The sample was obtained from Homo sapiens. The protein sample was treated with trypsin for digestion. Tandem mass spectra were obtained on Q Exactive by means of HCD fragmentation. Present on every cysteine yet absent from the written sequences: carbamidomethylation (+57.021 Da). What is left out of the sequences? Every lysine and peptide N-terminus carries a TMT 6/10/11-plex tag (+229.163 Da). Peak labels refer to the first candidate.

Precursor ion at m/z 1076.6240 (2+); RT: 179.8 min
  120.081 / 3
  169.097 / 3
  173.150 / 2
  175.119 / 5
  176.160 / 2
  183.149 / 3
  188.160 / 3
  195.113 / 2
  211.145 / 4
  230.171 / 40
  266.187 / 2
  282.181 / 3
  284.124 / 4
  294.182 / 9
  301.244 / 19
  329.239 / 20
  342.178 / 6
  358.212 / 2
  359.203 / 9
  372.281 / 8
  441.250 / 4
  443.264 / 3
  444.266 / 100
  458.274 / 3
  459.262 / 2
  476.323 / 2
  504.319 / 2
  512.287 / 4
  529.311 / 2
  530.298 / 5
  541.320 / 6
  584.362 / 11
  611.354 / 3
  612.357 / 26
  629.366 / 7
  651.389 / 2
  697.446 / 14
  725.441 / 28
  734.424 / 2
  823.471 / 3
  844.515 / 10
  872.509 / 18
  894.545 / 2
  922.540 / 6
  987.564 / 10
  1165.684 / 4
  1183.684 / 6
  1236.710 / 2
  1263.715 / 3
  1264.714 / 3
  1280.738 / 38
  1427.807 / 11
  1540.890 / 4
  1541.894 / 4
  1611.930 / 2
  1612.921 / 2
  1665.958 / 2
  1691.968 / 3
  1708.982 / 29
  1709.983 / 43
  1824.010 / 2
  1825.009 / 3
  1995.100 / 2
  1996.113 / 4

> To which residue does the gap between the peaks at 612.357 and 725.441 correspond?
The gap equals 113.084 and corresponds to leucine or isoleucine (L/I), which has a residue mass of 113.084.

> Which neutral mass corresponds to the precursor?
In daltons, 2151.233, from (m/z − 1.00728) × 2.

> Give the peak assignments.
{"y(1)": 175.119, "y(3)": 359.203, "y(4)": 458.274, "y(5)": 529.311, "y(9)": 987.564, "y(11)": 1183.684, "y(12)": 1280.738, "y(13)": 1427.807, "y(14)": 1540.890, "y(15)": 1611.930, "y(16)": 1708.982, "y(17)": 1824.010, "b(1)": 329.239, "b(2)": 444.266, "b(3)": 541.320, "b(4)": 612.357, "b(5)": 725.441, "b(6)": 872.509, "b(9)": 1165.684, "y(3)-NH3": 342.178, "y(4)-NH3": 441.250, "y(5)-NH3": 512.287, "y(12)-NH3": 1263.715, "y(16)-NH3": 1691.968, "a(1)": 301.244, "a(4)": 584.362, "a(5)": 697.446, "a(6)": 844.515, "int PA": 169.097, "int PL-CO": 183.149, "int PP": 195.113, "int PL": 211.145, "int PAL": 282.181, "int DPA": 284.124, "int PPV": 294.182, "int LFP": 358.212, "int PLFT": 459.262, "int PPVPL": 504.319, "int PLFTA": 530.298, "int PLFTAV": 629.366, "int PPVPLF": 651.389, "Imm-F": 120.081, "cleaved tag": 230.171, "y(12)-NH3 isotope": 1264.714, "y(14) isotope": 1541.894, "y(15) isotope": 1612.921, "y(16) isotope": 1709.983, "y(17) isotope": 1825.009}

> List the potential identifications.
VDPALFPPVPLFTAVPSR
Confidence in the match: 99%
Next best: none

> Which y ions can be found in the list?
y1, y3, y4, y5, y9, y11, y12, y13, y14, y15, y16 and y17.

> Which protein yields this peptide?
Mannosyl-oligosaccharide glucosidase (MOGS, Q13724), residues 424 to 441.

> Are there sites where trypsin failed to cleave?
There are none.

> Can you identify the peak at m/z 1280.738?
Ion: y(12). m/z: 1280.738. Corresponds to the last 12 residues (PPVPLFTAVPSR), charge 1+.